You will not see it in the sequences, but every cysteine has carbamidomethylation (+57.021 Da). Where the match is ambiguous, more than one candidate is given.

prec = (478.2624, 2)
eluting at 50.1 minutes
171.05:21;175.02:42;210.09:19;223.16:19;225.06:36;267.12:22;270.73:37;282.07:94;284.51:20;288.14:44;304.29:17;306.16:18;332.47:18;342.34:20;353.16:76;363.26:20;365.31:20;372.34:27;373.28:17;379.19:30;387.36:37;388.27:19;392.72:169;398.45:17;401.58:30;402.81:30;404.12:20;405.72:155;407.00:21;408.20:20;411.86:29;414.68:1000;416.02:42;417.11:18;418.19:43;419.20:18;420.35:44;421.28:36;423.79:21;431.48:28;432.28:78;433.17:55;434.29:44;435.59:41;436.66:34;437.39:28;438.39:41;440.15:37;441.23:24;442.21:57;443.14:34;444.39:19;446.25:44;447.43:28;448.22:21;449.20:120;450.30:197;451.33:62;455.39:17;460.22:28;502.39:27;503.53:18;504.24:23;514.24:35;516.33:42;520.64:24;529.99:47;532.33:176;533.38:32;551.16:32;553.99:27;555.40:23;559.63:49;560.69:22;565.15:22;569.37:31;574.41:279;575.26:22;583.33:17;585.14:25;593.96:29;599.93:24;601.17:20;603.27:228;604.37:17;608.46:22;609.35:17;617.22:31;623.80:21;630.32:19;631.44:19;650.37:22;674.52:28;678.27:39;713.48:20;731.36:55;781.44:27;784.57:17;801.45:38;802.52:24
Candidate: (fo)-VPGASEVIR (very likely)
Modifications: formylation on the N-terminus
Elemental formula: C41H70N12O14
Theoretical neutral mass: 954.5134 Da
Share of listed intensity explained: 37%
Bonds covered: 7 of 8
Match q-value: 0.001
What each peak is:
175.02,y1
225.06,b2
282.07,b3
288.14,y2
353.16,b4
405.72,y8-H2O^2
414.68,y8^2
440.15,b5
516.33,y4
551.16,b6-H2O
603.27,y5
604.37,y5 iso1
731.36,y7
781.44,b8

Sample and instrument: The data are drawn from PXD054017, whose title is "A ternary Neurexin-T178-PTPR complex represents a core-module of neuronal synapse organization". Species in the dataset: Mus musculus and Rattus norvegicus. The digestion used trypsin. For these spectra the fragmentation method was CID. The fragment scans are low resolution (about ±0.5 m/z).